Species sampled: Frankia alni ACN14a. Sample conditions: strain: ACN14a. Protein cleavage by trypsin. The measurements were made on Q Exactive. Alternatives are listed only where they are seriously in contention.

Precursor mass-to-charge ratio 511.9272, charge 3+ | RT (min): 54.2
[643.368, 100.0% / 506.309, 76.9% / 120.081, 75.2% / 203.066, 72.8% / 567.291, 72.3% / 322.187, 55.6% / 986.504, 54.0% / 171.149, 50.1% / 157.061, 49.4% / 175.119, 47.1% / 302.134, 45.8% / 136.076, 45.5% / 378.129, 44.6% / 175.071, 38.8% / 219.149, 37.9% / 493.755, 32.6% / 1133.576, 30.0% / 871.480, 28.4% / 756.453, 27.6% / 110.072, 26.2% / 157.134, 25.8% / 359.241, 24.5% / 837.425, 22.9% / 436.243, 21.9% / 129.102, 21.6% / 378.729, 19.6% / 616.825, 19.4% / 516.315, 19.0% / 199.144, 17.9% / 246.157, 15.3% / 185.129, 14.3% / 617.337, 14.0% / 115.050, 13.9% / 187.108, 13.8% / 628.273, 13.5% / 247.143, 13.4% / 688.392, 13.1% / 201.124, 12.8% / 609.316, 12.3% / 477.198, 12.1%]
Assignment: SDVVFDDIHFLAR
P(correct): 99%
Mods: none
Elemental formula: C70H104N18O21
Calculated mass: 1532.7623 Da
Matched intensity: 81%
Bonds covered: 11 of 12
Protein: Probable oxidoreductase (FRAAL3850, Q0RJ22)
Protein's organism: Frankia alni
Precursor neutral mass: 1532.760 Da
Residues the ladder does not order: S1-D2
Annotation:
110.07  imm. H
120.08  imm. F
157.13  internal LA-CO
171.15  internal VV-CO
175.07  a2
175.12  y1
185.13  internal LA
199.14  internal VV
203.07  b2
219.15  internal VF-CO
246.16  y2
247.14  internal VF
302.13  b3
322.19  y5^2
359.24  y3
378.13  internal FDD
378.73  y6^2
436.24  y7^2
477.20  internal VFDD
493.76  y8^2
506.31  y4
567.29  y9^2
616.83  y10^2
643.37  y5
756.45  y6
871.48  y7
986.50  y8
1133.58  y9